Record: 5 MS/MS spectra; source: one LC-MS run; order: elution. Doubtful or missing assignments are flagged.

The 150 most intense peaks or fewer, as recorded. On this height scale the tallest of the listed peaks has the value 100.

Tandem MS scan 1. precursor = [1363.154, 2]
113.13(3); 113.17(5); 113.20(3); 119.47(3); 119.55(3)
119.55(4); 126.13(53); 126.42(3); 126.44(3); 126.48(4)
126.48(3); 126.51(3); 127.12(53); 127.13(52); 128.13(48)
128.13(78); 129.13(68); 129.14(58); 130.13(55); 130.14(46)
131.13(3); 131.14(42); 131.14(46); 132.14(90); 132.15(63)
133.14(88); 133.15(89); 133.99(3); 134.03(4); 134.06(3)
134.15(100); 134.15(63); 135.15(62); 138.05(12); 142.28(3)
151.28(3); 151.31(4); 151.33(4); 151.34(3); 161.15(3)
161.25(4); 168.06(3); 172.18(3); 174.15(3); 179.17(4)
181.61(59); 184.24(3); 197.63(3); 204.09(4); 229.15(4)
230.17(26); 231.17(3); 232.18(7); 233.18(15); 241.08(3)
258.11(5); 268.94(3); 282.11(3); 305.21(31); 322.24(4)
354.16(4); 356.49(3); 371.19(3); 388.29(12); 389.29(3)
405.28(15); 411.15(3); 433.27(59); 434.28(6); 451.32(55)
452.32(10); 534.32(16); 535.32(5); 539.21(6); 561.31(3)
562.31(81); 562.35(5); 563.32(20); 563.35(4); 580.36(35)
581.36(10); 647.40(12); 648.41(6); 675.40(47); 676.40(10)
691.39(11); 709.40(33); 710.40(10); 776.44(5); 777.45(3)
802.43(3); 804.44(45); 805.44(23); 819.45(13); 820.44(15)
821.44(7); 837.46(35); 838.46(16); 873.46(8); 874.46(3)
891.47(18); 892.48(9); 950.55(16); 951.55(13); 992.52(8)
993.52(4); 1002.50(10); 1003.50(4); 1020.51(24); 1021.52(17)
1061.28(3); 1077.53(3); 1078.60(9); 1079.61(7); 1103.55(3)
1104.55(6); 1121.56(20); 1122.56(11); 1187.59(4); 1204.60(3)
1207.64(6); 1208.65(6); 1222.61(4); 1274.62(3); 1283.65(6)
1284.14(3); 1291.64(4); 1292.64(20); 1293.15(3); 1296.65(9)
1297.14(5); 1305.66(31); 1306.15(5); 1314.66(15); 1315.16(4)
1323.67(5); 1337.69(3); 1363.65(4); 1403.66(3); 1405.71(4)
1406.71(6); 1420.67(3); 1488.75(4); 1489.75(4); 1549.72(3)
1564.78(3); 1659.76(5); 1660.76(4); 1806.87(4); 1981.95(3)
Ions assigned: 451.32 -> y1+ +K[TMTpro] | 580.36 -> y2+ +E | 709.40 -> y3+ +E | 837.46 -> y4+ +Q | 950.55 -> y5+ +I | 1078.60 -> y6+ +Q | 1207.64 -> y7+ +E | 433.27 -> b1+ +[TMTpro]-Q | 562.31 -> b2+ +E | 675.40 -> b3+ +I | 804.44 -> b4+ +E | 891.47 -> b5+ +S | 1020.51 -> b6+ +E | 1121.56 -> b7+ +T | 1222.61 -> b8+ +T | 562.35 -> y2-H2O+ | 691.39 -> y3-H2O+ | 819.45 -> y4-H2O+ | 820.44 -> y4-NH3+ | 1405.71 -> y9-H3PO4+ | 873.46 -> b5-H2O+ | 1002.50 -> b6-H2O+ | 1103.55 -> b7-H2O+ | 1204.60 -> b8-H2O+ | 1291.64 -> b9-H3PO4+ | 1420.67 -> b10-H3PO4+ | 1549.72 -> b11-H3PO4+ | 405.28 -> a1+ | 534.32 -> a2+ | 647.40 -> a3+ | 776.44 -> a4+ | 992.52 -> a6+ | 258.11 -> int(EQ) | 371.19 -> int(EQI) | 305.21 -> tag ion | 126.13 -> reporter ion | 127.12 -> reporter ion | 127.13 -> reporter ion | 128.13 -> reporter ion | 128.13 -> reporter ion | 129.13 -> reporter ion | 129.14 -> reporter ion | 130.13 -> reporter ion | 130.14 -> reporter ion | 131.13 -> reporter ion | 131.14 -> reporter ion | 131.14 -> reporter ion | 132.14 -> reporter ion | 132.15 -> reporter ion | 133.14 -> reporter ion | 133.15 -> reporter ion | 134.15 -> reporter ion | 134.15 -> reporter ion | 135.15 -> reporter ion | 434.28 -> b1+ 13C | 452.32 -> y1+ 13C | 535.32 -> a2+ 13C | 563.32 -> b2+ 13C | 581.36 -> y2+ 13C | 648.41 -> a3+ 13C | 676.40 -> b3+ 13C | 710.40 -> y3+ 13C | 777.45 -> a4+ 13C | 805.44 -> b4+ 13C | 821.44 -> y4-NH3+ 13C | 838.46 -> y4+ 13C | 892.48 -> b5+ 13C | 951.55 -> y5+ 13C | 993.52 -> a6+ 13C | 1003.50 -> b6-H2O+ 13C | 1021.52 -> b6+ 13C | 1079.61 -> y6+ 13C | 1122.56 -> b7+ 13C | 1208.65 -> y7+ 13C | 1406.71 -> y9-H3PO4+ 13C
Sequences that fit: {"[TMTpro]-QEIESETTS[Phospho]EEQIQEEK[TMTpro]": "firm"}
Modified residues: a TMTpro tag on the N-terminus, phosphorylation on S9 and a TMTpro tag on K17; Calculated mass: 2724.2876 Da; Share of listed intensity explained: 82%; Bond coverage: 15 of 16; Order not fixed by the main ion series: S9-E10

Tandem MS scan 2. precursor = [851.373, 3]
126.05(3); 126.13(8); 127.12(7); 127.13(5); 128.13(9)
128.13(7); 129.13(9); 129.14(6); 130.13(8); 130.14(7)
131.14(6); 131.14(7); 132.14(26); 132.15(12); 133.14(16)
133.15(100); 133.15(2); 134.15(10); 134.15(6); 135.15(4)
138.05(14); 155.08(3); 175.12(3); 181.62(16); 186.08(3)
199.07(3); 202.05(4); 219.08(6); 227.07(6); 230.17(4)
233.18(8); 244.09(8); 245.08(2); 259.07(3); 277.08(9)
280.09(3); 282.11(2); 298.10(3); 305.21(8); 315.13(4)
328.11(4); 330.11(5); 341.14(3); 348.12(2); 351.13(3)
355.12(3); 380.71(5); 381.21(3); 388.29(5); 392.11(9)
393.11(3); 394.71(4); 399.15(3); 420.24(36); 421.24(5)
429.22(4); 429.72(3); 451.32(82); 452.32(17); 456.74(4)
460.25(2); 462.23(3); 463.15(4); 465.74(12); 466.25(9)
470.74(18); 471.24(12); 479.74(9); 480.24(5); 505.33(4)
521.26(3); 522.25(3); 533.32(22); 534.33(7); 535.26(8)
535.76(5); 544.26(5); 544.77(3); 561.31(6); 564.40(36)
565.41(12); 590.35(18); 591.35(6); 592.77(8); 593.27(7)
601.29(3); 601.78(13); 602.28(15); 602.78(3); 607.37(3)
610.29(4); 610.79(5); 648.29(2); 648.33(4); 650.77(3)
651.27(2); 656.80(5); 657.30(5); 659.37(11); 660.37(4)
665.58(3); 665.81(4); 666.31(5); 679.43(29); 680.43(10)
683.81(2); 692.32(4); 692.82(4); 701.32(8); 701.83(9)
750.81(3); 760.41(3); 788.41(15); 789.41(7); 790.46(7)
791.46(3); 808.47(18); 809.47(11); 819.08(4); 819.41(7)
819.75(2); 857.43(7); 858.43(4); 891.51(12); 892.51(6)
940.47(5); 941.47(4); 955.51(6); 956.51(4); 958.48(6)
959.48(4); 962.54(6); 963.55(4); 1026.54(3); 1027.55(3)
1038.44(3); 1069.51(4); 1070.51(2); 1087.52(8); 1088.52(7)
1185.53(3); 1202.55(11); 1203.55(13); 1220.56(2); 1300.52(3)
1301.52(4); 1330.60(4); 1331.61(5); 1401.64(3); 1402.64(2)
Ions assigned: 451.32 -> y1+ +K[TMTpro] | 564.40 -> y2+ +I | 679.43 -> y3+ +D | 808.47 -> y4+ +E | 955.51 -> y5+ +M[Oxidation] | 1026.54 -> y6+ +A | 420.24 -> b1+ +[TMTpro]-D | 533.32 -> b2+ +I | 590.35 -> b3+ +G | 790.46 -> y4-H2O+ | 891.51 -> y5-CH4SO+ | 962.54 -> y6-CH4SO+ | 659.37 -> b4-H3PO4+ | 788.41 -> b5-H3PO4+ | 1300.52 -> b9-H3PO4+ | 505.33 -> a2+ | 315.13 -> int(DQA) | 330.11 -> int(AM[Oxidation]E-H2O) | 348.12 -> int(AM[Oxidation]E) | 392.11 -> int(M[Oxidation]ED) | 463.15 -> int(AM[Oxidation]ED) | 305.21 -> tag ion | 126.13 -> reporter ion | 127.12 -> reporter ion | 127.13 -> reporter ion | 128.13 -> reporter ion | 128.13 -> reporter ion | 129.13 -> reporter ion | 129.14 -> reporter ion | 130.13 -> reporter ion | 130.14 -> reporter ion | 131.14 -> reporter ion | 131.14 -> reporter ion | 132.14 -> reporter ion | 132.15 -> reporter ion | 133.14 -> reporter ion | 133.15 -> reporter ion | 133.15 -> reporter ion | 134.15 -> reporter ion | 134.15 -> reporter ion | 135.15 -> reporter ion | 393.11 -> int(M[Oxidation]ED) 13C | 421.24 -> b1+ 13C | 452.32 -> y1+ 13C | 534.33 -> b2+ 13C | 565.41 -> y2+ 13C | 591.35 -> b3+ 13C | 660.37 -> b4-H3PO4+ 13C | 680.43 -> y3+ 13C | 789.41 -> b5-H3PO4+ 13C | 791.46 -> y4-H2O+ 13C | 809.47 -> y4+ 13C | 892.51 -> y5-CH4SO+ 13C | 956.51 -> y5+ 13C | 963.55 -> y6-CH4SO+ 13C | 1027.55 -> y6+ 13C | 1301.52 -> b9-H3PO4+ 13C
Sequences that fit: {"[TMTpro]-DIGS[Phospho]ES[Phospho]TEDQAM[Oxidation]EDIK[TMTpro]": "tentative", "[TMTpro]-DIGS[Phospho]EST[Phospho]EDQAM[Oxidation]EDIK[TMTpro]": "tentative"}
Localization is not certain.

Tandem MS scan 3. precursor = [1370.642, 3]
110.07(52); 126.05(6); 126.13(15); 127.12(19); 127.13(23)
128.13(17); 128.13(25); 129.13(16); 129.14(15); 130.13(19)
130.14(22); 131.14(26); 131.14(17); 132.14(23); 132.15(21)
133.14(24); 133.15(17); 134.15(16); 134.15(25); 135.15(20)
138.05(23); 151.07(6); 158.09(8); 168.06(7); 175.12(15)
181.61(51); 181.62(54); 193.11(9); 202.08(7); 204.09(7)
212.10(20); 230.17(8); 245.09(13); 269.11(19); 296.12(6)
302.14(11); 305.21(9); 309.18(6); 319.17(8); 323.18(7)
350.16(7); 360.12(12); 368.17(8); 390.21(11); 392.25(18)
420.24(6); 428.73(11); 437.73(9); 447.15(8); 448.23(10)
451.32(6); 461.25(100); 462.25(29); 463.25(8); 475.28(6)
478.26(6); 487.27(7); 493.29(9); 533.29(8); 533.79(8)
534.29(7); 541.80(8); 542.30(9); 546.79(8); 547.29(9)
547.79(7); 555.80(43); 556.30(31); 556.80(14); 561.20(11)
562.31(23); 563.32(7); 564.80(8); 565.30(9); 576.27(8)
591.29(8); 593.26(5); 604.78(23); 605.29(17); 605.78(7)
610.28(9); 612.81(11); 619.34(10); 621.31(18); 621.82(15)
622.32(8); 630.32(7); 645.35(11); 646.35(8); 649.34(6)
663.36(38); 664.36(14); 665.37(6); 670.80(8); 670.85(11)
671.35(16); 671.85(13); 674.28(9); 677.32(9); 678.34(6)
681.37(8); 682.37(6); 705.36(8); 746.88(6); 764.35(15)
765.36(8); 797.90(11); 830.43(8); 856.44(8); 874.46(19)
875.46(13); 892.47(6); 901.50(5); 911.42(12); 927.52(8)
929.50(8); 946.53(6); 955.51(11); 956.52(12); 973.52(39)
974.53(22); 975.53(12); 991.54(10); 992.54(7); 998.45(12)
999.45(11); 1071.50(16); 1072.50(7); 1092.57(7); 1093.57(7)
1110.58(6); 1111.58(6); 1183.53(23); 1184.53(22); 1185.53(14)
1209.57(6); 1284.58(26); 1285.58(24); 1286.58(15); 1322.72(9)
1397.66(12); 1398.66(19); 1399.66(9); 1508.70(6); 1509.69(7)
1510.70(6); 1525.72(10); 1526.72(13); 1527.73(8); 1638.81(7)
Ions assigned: 175.12 -> y1+ +R | 319.17 -> y3+ +GS | 390.21 -> y4+ +A | 461.25 -> y5+ +A | 576.27 -> y6+ +D | 677.32 -> y7+ +T | 764.35 -> y8+ +S | 911.42 -> y9+ +F | 998.45 -> y10+ +S | 1183.53 -> y12+ +GQ | 1284.58 -> y13+ +T | 1397.66 -> y14+ +L | 1638.81 -> y16+ +IQ | 392.25 -> b1+ +[TMTpro]-S | 493.29 -> b2+ +T | 1071.50 -> b7+ | 604.78 -> b8++ +H | 158.09 -> y1-NH3+ | 302.14 -> y3-NH3+ | 475.28 -> b2-H2O+ | 562.31 -> b3-H2O+ | 663.36 -> b4-H3PO4+ | 874.46 -> b6-H3PO4+ | 973.52 -> b7-H3PO4+ | 1110.58 -> b8-H3PO4+ | 555.80 -> b8-H3PO4++ | 621.31 -> b9-H3PO4++ | 670.85 -> b10-H3PO4++ | 202.08 -> int(SN) | 212.10 -> int(PN) | 245.09 -> int(PM[Oxidation]) | 269.11 -> int(HM) | 360.12 -> int(PM[Oxidation]D) | 368.17 -> int(VHM) | 447.15 -> int(PM[Oxidation]DS) | 448.23 -> int(PNVH) | 561.20 -> int(PM[Oxidation]DSN) | 674.28 -> int(PM[Oxidation]DSNL) | 678.34 -> int(PNVHMV) | 110.07 -> Imm-H | 305.21 -> tag ion | 126.13 -> reporter ion | 127.12 -> reporter ion | 127.13 -> reporter ion | 128.13 -> reporter ion | 128.13 -> reporter ion | 129.13 -> reporter ion | 129.14 -> reporter ion | 130.13 -> reporter ion | 130.14 -> reporter ion | 131.14 -> reporter ion | 131.14 -> reporter ion | 132.14 -> reporter ion | 132.15 -> reporter ion | 133.14 -> reporter ion | 133.15 -> reporter ion | 134.15 -> reporter ion | 134.15 -> reporter ion | 135.15 -> reporter ion | 462.25 -> y5+ 13C | 463.25 -> y5+ 13C2 | 556.30 -> b8-H3PO4++ 13C | 556.80 -> b8-H3PO4++ 13C2 | 563.32 -> b3-H2O+ 13C | 605.29 -> b8++ 13C | 605.78 -> b8++ 13C2 | 621.82 -> b9-H3PO4++ 13C | 622.32 -> b9-H3PO4++ 13C2 | 664.36 -> b4-H3PO4+ 13C | 665.37 -> b4-H3PO4+ 13C2 | 671.35 -> b10-H3PO4++ 13C | 671.85 -> b10-H3PO4++ 13C2 | 765.36 -> y8+ 13C | 875.46 -> b6-H3PO4+ 13C | 974.53 -> b7-H3PO4+ 13C | 975.53 -> b7-H3PO4+ 13C2 | 999.45 -> y10+ 13C | 1072.50 -> b7+ 13C | 1111.58 -> b8-H3PO4+ 13C | 1184.53 -> y12+ 13C | 1185.53 -> y12+ 13C2 | 1285.58 -> y13+ 13C | 1286.58 -> y13+ 13C2 | 1398.66 -> y14+ 13C | 1399.66 -> y14+ 13C2
Sequences that fit: {"[TMTpro]-STST[Phospho]PNVHMVSTTAPM[Oxidation]DSNLIQLTGQSFSTDAAGSR": "tentative", "[TMTpro]-STS[Phospho]TPNVHMVSTTAPM[Oxidation]DSNLIQLTGQSFSTDAAGSR": "tentative"}
Localization is not certain.

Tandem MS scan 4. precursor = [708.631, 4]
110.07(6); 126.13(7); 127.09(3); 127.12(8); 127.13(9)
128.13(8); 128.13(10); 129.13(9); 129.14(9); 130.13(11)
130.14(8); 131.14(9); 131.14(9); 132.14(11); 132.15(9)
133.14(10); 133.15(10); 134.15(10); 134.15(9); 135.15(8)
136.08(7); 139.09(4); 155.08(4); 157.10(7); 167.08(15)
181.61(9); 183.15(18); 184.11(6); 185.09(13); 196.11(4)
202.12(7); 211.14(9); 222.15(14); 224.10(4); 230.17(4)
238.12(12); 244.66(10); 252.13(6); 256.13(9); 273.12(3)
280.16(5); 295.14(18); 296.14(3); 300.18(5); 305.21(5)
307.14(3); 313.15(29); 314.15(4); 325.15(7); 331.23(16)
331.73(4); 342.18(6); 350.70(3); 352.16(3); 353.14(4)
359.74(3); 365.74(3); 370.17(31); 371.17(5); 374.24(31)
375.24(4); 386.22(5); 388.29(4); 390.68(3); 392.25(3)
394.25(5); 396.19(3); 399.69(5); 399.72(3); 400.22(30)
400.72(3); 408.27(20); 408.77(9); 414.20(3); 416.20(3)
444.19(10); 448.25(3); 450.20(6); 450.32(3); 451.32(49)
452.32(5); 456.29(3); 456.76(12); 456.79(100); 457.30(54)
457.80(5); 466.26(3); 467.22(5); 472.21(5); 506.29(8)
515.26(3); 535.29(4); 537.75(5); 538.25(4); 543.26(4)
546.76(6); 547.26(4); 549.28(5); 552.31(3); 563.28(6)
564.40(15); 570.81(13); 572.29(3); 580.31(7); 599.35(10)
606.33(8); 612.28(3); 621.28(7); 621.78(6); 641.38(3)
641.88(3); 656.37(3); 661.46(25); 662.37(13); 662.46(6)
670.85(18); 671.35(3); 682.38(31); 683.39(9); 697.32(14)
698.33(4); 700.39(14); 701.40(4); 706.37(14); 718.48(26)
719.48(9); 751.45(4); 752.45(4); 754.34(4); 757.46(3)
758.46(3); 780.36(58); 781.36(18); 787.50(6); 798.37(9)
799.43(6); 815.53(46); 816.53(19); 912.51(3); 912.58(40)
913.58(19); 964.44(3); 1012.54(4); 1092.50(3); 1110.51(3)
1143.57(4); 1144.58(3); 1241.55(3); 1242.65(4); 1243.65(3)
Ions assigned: 451.32 -> y1+ +K[TMTpro] | 564.40 -> y2+ +L | 661.46 -> y3+ +P | 331.23 -> y3++ | 718.48 -> y4+ +G | 359.74 -> y4++ | 815.53 -> y5+ +P | 408.27 -> y5++ | 912.58 -> y6+ +P | 456.79 -> y6++ | 641.38 -> y10++ | 472.21 -> b1+ +[TMTpro]-S[Phospho] | 697.32 -> b3+ +PQ | 798.37 -> b4+ +T | 1110.51 -> b7+ +PSQ | 1241.55 -> b8+ +M | 599.35 -> b3-H3PO4+ | 700.39 -> b4-H3PO4+ | 780.36 -> b4-H2O+ | 964.44 -> b6-H2O+ | 1012.54 -> b7-H3PO4+ | 1092.50 -> b7-H2O+ | 1143.57 -> b8-H3PO4+ | 1242.65 -> b9-H3PO4+ | 127.09 -> int(PG-CO) | 155.08 -> int(PG) | 157.10 -> int(PS-CO) | 167.08 -> int(PS-H2O) | 183.15 -> int(PL-CO) | 185.09 -> int(PS) | 211.14 -> int(PL) | 238.12 -> int(PSA-H2O) | 252.13 -> int(PPG) | 256.13 -> int(PSA) | 273.12 -> int(SAN) | 295.14 -> int(PSQ-H2O) | 313.15 -> int(PSQ) | 370.17 -> int(PSAN) | 414.20 -> int(QTPS) | 444.19 -> int(PSQM) | 466.26 -> int(PLPSA) | 467.22 -> int(PSANP) | 543.26 -> int(PSQMV) | 580.31 -> int(PLPSAN) | 305.21 -> tag ion | 126.13 -> reporter ion | 127.12 -> reporter ion | 127.13 -> reporter ion | 128.13 -> reporter ion | 128.13 -> reporter ion | 129.13 -> reporter ion | 129.14 -> reporter ion | 130.13 -> reporter ion | 130.14 -> reporter ion | 131.14 -> reporter ion | 131.14 -> reporter ion | 132.14 -> reporter ion | 132.15 -> reporter ion | 133.14 -> reporter ion | 133.15 -> reporter ion | 134.15 -> reporter ion | 134.15 -> reporter ion | 135.15 -> reporter ion | 296.14 -> int(PSQ-H2O) 13C | 314.15 -> int(PSQ) 13C | 331.73 -> y3++ 13C | 371.17 -> int(PSAN) 13C | 408.77 -> y5++ 13C | 452.32 -> y1+ 13C | 457.30 -> y6++ 13C | 457.80 -> y6++ 13C2 | 641.88 -> y10++ 13C | 662.46 -> y3+ 13C | 698.33 -> b3+ 13C | 701.40 -> b4-H3PO4+ 13C | 719.48 -> y4+ 13C | 781.36 -> b4-H2O+ 13C | 816.53 -> y5+ 13C | 913.58 -> y6+ 13C | 1144.58 -> b8-H3PO4+ 13C | 1243.65 -> b9-H3PO4+ 13C
Sequences that fit: {"[TMTpro]-S[Phospho]PQTPSQMVPLPSANPPGPLK[TMTpro]": "firm"}
Modified residues: a TMTpro tag on the N-terminus, phosphorylation on S1 and a TMTpro tag on K21; Calculated mass: 2830.4949 Da; Share of listed intensity explained: 70%; Bond coverage: 12 of 20; Order not fixed by the main ion series: P2-Q3, P5-Q7, V9-L11, P12-N15

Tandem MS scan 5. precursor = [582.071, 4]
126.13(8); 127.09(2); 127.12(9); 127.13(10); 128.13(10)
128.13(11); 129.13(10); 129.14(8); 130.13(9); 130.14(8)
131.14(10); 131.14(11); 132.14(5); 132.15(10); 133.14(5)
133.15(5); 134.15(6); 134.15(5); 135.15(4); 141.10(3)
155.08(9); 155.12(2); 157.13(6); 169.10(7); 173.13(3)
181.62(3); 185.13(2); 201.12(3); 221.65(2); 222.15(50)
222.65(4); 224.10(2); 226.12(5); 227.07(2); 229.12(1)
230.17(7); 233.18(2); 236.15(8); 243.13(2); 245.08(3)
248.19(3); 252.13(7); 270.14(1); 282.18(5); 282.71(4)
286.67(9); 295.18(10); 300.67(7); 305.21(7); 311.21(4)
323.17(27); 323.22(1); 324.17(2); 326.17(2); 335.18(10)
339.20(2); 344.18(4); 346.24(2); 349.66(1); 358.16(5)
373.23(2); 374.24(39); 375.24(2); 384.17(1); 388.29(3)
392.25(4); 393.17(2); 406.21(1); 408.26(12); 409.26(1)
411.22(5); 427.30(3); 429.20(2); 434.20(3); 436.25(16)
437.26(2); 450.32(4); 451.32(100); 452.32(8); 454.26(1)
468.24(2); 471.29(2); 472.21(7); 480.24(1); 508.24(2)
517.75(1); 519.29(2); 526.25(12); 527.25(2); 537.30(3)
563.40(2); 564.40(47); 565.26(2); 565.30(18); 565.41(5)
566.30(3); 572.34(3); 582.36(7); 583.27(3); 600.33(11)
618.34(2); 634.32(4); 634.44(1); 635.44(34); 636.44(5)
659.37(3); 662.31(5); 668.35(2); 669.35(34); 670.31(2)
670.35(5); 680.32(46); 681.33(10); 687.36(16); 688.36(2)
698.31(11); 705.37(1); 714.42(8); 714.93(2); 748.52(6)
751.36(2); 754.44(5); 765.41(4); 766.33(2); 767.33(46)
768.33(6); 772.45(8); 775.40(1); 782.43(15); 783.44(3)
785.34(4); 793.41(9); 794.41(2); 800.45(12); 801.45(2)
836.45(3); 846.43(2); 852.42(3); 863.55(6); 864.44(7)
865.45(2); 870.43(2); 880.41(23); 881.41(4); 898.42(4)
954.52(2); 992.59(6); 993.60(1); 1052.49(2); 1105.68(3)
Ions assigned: 451.32 -> y1+ +K[TMTpro] | 564.40 -> y2+ +I | 282.71 -> y2++ | 635.44 -> y3+ +A | 748.52 -> y4+ +I | 863.55 -> y5+ +D | 992.59 -> y6+ +E | 1105.68 -> y7+ +L | 714.42 -> y11++ | 472.21 -> b1+ +[TMTpro]-S[Phospho] | 698.31 -> b3+ +PE | 785.34 -> b4+ +S | 898.42 -> b5+ +L | 1052.49 -> b7+ +PG | 471.29 -> b2-H3PO4+ | 600.33 -> b3-H3PO4+ | 687.36 -> b4-H3PO4+ | 767.33 -> b4-H2O+ | 800.45 -> b5-H3PO4+ | 880.41 -> b5-H2O+ | 954.52 -> b7-H3PO4+ | 670.31 -> a3+ | 870.43 -> a5+ | 127.09 -> int(PG-CO) | 141.10 -> int(PA-CO) | 155.08 -> int(PG) | 157.13 -> int(AL-CO) | 169.10 -> int(PA) | 173.13 -> int(SL-CO) | 185.13 -> int(AL) | 201.12 -> int(SL) | 226.12 -> int(GPA) | 227.07 -> int(ED-H2O) | 229.12 -> int(DI) | 243.13 -> int(LE) | 245.08 -> int(ED) | 252.13 -> int(PGP) | 282.18 -> int(PAL) | 323.17 -> int(PGPA) | 339.20 -> int(GPAL) | 358.16 -> int(LED) | 411.22 -> int(PALE) | 429.20 -> int(ALED) | 436.25 -> int(PGPAL) | 526.25 -> int(PALED) | 565.30 -> int(PGPALE) | 305.21 -> tag ion | 126.13 -> reporter ion | 127.12 -> reporter ion | 127.13 -> reporter ion | 128.13 -> reporter ion | 128.13 -> reporter ion | 129.13 -> reporter ion | 129.14 -> reporter ion | 130.13 -> reporter ion | 130.14 -> reporter ion | 131.14 -> reporter ion | 131.14 -> reporter ion | 132.14 -> reporter ion | 132.15 -> reporter ion | 133.14 -> reporter ion | 133.15 -> reporter ion | 134.15 -> reporter ion | 134.15 -> reporter ion | 135.15 -> reporter ion | 324.17 -> int(PGPA) 13C | 437.26 -> int(PGPAL) 13C | 452.32 -> y1+ 13C | 527.25 -> int(PALED) 13C | 565.41 -> y2+ 13C | 566.30 -> int(PGPALE) 13C | 636.44 -> y3+ 13C | 688.36 -> b4-H3PO4+ 13C | 714.93 -> y11++ 13C | 768.33 -> b4-H2O+ 13C | 801.45 -> b5-H3PO4+ 13C | 881.41 -> b5-H2O+ 13C | 993.60 -> y6+ 13C
Sequences that fit: {"[TMTpro]-S[Phospho]PESLPGPALEDIAIK[TMTpro]": "firm"}
Modified residues: a TMTpro tag on the N-terminus, phosphorylation on S1 and a TMTpro tag on K16; Calculated mass: 2324.2526 Da; Share of listed intensity explained: 62%; Bond coverage: 12 of 15; Order not fixed by the main ion series: P2-E3, P6-G7, P8-A9

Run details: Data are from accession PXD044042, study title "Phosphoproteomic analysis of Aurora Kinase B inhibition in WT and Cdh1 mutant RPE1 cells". The sample was sourced from Homo sapiens. The study asks how inhibition of Aurora kinase B with barasertib changes protein phosphorylation in wild-type and Cdh1 mutant RPE1 cells. Conditions were multiplexed with TMT16 labelling, and phosphopeptides were enriched and analysed; both runs hold the pooled labelled mix. Recorded for this sample: strain: RPE1; material: cells; tmt mix: wild type and Cdh1 mutant, barasertib and untreated. Proteolytic enzyme: trypsin. Fragmentation: HCD; instrument: Orbitrap Eclipse.